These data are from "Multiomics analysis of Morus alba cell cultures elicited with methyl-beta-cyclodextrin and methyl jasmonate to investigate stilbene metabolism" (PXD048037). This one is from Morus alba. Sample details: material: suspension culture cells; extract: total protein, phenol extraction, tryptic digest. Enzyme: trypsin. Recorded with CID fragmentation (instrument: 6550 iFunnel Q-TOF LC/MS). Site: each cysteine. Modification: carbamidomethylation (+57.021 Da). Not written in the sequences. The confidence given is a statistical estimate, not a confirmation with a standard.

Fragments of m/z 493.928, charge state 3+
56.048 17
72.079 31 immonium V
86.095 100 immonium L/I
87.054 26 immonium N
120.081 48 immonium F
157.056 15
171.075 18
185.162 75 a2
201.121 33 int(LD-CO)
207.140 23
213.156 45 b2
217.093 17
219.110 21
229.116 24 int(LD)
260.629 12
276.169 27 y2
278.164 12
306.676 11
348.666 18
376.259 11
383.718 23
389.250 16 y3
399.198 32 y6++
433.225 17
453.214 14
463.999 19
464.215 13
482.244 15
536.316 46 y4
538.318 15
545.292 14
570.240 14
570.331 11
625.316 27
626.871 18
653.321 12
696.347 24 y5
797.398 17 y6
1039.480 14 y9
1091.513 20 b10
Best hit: VLDINGATCFLTR
Assignment confidence: 99%
Alternatives: none
Modifications: only the fixed ones; Matched intensity: 60%; Bonds covered: 7 of 12; Residues whose order the peaks leave open: V1-L2, D3-I4, N5-A7, T12-R13